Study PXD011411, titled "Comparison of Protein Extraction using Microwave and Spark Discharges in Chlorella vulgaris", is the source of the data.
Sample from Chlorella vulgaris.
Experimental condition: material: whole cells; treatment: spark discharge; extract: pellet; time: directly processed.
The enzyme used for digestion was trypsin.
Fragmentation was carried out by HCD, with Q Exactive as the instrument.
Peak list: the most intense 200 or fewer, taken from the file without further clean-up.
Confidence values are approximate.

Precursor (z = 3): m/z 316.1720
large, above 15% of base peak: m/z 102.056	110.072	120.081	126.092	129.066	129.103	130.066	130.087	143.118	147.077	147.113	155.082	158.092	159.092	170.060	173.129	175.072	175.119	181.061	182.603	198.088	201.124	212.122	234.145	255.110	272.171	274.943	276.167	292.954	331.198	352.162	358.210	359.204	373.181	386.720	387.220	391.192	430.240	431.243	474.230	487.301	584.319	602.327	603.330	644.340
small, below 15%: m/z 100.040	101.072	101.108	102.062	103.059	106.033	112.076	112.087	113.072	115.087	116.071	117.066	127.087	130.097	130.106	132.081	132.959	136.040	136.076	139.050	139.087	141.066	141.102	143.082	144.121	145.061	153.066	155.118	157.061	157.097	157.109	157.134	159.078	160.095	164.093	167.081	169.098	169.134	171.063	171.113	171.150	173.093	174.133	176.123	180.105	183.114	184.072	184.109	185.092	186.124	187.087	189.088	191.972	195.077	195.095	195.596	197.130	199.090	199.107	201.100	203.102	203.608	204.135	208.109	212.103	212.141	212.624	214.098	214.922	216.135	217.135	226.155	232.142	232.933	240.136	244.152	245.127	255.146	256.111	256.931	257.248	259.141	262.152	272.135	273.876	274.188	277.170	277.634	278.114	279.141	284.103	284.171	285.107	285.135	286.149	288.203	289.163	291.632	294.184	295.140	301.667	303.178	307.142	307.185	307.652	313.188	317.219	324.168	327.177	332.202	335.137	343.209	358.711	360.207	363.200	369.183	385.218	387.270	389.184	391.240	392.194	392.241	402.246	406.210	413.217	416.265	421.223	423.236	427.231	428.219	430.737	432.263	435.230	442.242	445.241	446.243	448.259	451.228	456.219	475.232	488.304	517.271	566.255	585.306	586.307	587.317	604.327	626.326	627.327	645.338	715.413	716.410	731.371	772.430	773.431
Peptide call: SSGIDRPSK
Match confidence: probable, 90%
Modified residues: none; Molecular formula: C38H67N13O15; Matched intensity: 29%; Cleavages seen: 8 of 8; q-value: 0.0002; Protein: Thiamine pyrimidine synthase (D9Q98_006322, A0A9D4TK63); Organism: Chlorella vulgaris; Measured neutral mass: 945.494 Da; Stretches of unproven order: none
Peak assignments:
immonium K 101.108
immonium R-NH3 112.087
y1-H2O 129.103
y1-NH3 130.087
a2 147.077
y1 147.113
b2-H2O 157.061
y3-H2O^2+ 157.097
b2 175.072
y2-H2O 216.135
y2 234.145
y4^2+ 244.152
y5^2+ 301.667
y3-H2O 313.188
y3 331.198
y3 isotope 332.202
y6^2+ 358.210
y6^2+ isotope 358.711
internal IDR 385.218
y7^2+ 386.720
y7^2+ isotope 387.220
y8^2+ 430.240
internal GIDR 442.242
internal DRPS 456.219
y4 487.301
y4 isotope 488.304
y5-H2O 584.319
y5-NH3 585.306
y5-NH3 isotope 586.307
y5 602.327
y5 isotope 603.330
y5 2nd isotope 604.327
y6 715.413
y7 772.430
y7 isotope 773.431